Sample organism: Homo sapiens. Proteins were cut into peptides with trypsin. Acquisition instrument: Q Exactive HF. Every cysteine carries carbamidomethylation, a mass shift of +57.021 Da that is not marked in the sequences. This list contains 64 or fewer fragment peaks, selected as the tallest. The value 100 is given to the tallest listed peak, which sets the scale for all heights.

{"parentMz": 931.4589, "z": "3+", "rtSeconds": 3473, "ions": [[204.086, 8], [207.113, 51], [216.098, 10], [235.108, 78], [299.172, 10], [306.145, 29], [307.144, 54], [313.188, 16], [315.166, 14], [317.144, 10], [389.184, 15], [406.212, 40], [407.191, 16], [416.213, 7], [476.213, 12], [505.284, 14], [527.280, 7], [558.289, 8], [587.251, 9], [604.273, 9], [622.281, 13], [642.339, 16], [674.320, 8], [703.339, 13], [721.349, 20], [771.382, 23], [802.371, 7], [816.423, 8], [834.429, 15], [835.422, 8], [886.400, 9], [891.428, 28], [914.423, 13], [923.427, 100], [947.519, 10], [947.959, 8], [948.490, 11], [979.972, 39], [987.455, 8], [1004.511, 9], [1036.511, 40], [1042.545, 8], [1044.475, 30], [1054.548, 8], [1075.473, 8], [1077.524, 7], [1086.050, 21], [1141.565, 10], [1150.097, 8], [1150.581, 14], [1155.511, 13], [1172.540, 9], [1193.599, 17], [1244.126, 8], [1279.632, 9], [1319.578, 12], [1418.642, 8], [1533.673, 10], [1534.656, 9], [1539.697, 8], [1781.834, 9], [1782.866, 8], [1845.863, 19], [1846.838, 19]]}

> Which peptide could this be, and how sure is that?
YAATSQVLLPSKDVM[Oxidation]QGTDEHVVCK
Confidence: 0.99

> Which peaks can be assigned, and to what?
207.11 -> a2; 216.10 -> int SQ; 235.11 -> b2; 306.15 -> b3; 307.14 -> y2; 313.19 -> int PSK; 315.17 -> int SQV; 317.14 -> int TSQ; 389.18 -> b4-H2O; 406.21 -> y3; 407.19 -> b4; 416.21 -> int TSQV; 476.21 -> b5-H2O; 505.28 -> y4; 527.28 -> int PSKDV; 604.27 -> b6-H2O; 622.28 -> b6; 642.34 -> y5; 674.32 -> int PSKDVM[Oxidation]; 703.34 -> b7-H2O; 721.35 -> b7; 771.38 -> y6; 816.42 -> b8-H2O; 834.43 -> b8; 886.40 -> y7; 891.43 -> y16-CH4SO++; 914.42 -> y16-H2O++; 923.43 -> y16++; 947.52 -> b9; 979.97 -> y17++; 987.46 -> y8; 1004.51 -> y18-CH4SO++; 1036.51 -> y18++; 1044.48 -> y9; 1077.52 -> y19-NH3++; 1086.05 -> y19++; 1141.57 -> y20-NH3++; 1155.51 -> y10-NH3; 1172.54 -> y10; 1193.60 -> y21++; 1244.13 -> y22++; 1279.63 -> y23++; 1319.58 -> y11; 1418.64 -> y12; 1533.67 -> y13; 1845.86 -> y16

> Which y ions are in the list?
y2, y3, y4, y5, y6, y7, y8, y9, y10, y11, y12, y13, y16, y17, y18, y19, y21, y22 and y23.

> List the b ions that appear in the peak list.
b2, b3, b4, b6, b7, b8 and b9.

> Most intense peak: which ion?
The signal at m/z 923.427 corresponds to y16++, namely the last 16 residues (PSKDVMQGTDEHVVCK), charge 2+.